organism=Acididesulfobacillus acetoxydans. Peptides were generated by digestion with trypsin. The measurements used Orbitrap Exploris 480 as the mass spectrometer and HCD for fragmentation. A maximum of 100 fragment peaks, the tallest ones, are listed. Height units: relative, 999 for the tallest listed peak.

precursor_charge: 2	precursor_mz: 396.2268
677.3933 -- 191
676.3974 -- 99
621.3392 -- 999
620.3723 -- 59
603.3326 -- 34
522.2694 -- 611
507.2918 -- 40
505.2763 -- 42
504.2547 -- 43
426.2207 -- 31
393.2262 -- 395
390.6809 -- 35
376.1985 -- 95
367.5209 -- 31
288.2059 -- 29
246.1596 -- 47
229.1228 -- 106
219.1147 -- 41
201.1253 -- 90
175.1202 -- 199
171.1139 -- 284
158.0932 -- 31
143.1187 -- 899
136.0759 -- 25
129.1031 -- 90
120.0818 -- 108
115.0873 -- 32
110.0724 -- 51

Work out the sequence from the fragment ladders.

The 2+ precursor ion, m/z 396.2268, has neutral mass 790.439 Da.

y series (read from the C-terminus; start 19.018, water plus a proton):
y1 175.1202: +156.1024 = R
y2 246.1596: +71.0394 = A
y3 393.2262: +147.0666 = F
y4 522.2694: +129.0432 = E
y5 621.3392: +99.0698 = V
Interval from the last y ion to the full peptide (MH+): 170.11 = perhaps A + V, or G + L/I (order unknown)

The steps fix <gap 170.11>VEFAR, where a mass stands for residues that they leave open.

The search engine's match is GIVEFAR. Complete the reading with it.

170.11 Da is GI, whose residues add up to 170.106.
Calculated mass 790.434 Da; observed 790.439 Da.

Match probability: 99%
Fragment annotation: 120.0818: imm(F) | 143.1187: a2 | 158.0932: y1-17 | 171.1139: b2 | 175.1202: y1 | 219.1147: internal-FA | 246.1596: y2 | 376.1985: y3-17 | 393.2262: y3 | 504.2547: y4-18 | 522.2694: y4 | 603.3326: y5-18 | 621.3392: y5